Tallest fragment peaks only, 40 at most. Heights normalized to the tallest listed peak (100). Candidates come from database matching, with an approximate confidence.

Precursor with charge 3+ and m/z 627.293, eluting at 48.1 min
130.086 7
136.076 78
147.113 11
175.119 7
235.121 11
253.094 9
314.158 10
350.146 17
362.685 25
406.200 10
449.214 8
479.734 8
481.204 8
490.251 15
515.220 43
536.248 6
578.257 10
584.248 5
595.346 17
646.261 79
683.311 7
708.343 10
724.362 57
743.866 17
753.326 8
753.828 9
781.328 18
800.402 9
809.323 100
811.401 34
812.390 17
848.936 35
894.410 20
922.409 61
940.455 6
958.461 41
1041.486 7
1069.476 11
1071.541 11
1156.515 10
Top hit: RNEDMYLFSPHDVEK
Reliability: 0.99
Modified residues: none
Chemical formula: C82H122N22O27S
Monoisotopic mass: 1878.8570 Da
Protein's organism: Paracoccus denitrificans
Measured neutral mass: 1878.857 Da
Order taken from the database: R1-D4, V13-E14
Ion assignments:
130.086 7 y1-NH3+
136.076 78 Imm-Y
147.113 11 y1+
175.119 7 n/a
235.121 11 int PH
253.094 9 int HD
314.158 10 y5++
350.146 17 int PHD
362.685 25 y6++
406.200 10 y7++
449.214 8 int PHDV
479.734 8 y8++
481.204 8 int HDVE
490.251 15 y4+
515.220 43 b4+
536.248 6 n/a
578.257 10 int PHDVE
584.248 5 n/a
595.346 17 n/a
646.261 79 b5+
683.311 7 n/a
708.343 10 n/a
724.362 57 y6+
743.866 17 n/a
753.326 8 b12++
753.828 9 b12++ iso1
781.328 18 a6+
800.402 9 n/a
809.323 100 b6+
811.401 34 y7+
812.390 17 n/a
848.936 35 n/a
894.410 20 a7+
922.409 61 b7+
940.455 6 y8-H2O+
958.461 41 y8+
1041.486 7 a8+
1069.476 11 b8+
1071.541 11 y9+
1156.515 10 b9+

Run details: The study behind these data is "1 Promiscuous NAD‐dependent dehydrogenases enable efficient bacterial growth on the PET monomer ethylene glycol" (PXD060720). Species of origin: Paracoccus denitrificans SD1. Recorded for this sample: material: cells. Digestion was done with trypsin. The mass spectrometer used was Orbitrap Exploris 480, with HCD as the fragmentation method.